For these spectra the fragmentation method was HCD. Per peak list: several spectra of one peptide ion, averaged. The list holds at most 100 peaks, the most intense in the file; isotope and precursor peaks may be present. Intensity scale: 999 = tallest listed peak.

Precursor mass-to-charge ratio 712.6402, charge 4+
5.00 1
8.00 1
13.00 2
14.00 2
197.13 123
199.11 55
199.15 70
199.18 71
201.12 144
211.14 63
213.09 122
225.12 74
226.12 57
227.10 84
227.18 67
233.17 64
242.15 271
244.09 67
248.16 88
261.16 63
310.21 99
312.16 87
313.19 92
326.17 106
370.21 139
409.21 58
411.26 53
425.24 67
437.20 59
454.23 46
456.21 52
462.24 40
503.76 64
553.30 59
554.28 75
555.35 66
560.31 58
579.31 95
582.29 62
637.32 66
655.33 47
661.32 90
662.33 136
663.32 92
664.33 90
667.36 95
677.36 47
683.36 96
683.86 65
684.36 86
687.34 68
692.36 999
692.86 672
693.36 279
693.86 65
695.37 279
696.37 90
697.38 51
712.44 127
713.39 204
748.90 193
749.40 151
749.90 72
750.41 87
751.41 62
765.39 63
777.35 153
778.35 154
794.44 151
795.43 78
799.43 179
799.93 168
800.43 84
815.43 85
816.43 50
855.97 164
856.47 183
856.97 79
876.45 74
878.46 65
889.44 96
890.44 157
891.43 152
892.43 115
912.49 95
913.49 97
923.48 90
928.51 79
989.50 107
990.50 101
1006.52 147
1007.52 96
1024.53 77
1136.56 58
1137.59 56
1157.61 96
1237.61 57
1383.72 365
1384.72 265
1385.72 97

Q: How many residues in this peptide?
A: The peptide is 24 residues long.

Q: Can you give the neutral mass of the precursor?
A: Neutral mass = 4 × (m/z − 1.00728) = 2846.532 Da.

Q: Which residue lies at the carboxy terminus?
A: Lysine, K.

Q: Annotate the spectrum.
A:
  248.16 y2 +TK
  687.34 y5 +EYF
  815.43 y6 +K
  928.51 y7 +L
  1157.61 y9 +TQ
  579.31 y9 2+
  1383.72 y11 +PE
  692.36 y11 2+
  748.90 y12 2+ +L
  799.43 y13 2+ +T
  855.97 y14 2+ +I
  684.36 y23 4+
  242.15 b2 +LQ
  370.21 b3 +Q
  582.29 b5 +PD
  695.37 b6 +I
  794.44 b7 +V
  923.48 b8 +E
  1024.53 b9 +T
  683.36 y11-H2O 2+
  225.12 b2-NH3
  677.36 b6-H2O
  1006.52 b9-H2O
  199.11 int. PE-CO
  199.18 int. LI-CO
  211.14 int. LP
  213.09 int. PD
  226.12 int. QP
  227.10 int. PE
  227.18 int. LI
  326.17 int. PDI
  425.24 int. PDIV
  454.23 int. QPDI
  456.21 int. PETQ
  554.28 int. PDIVE
  655.33 int. PDIVET
  697.38 int. PETQLK
  683.86 y11-H2O 2+ M+1
  692.86 y11 2+ M+1
  693.36 y11 2+ M+2
  693.86 y11 2+ M+3
  696.37 b6 M+1
  749.40 y12 2+ M+1
  749.90 y12 2+ M+2
  750.41 y12 2+ M+3
  795.43 b7 M+1
  799.93 y13 2+ M+1
  800.43 y13 2+ M+2
  816.43 y6 M+1
  856.47 y14 2+ M+1
  856.97 y14 2+ M+2
  1007.52 b9-H2O M+1
  1384.72 y11 M+1
  1385.72 y11 M+2

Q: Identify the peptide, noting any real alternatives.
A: LQQPDIVETLITLPETQLKEYFTK
Conf.: 0.99
Next best: none close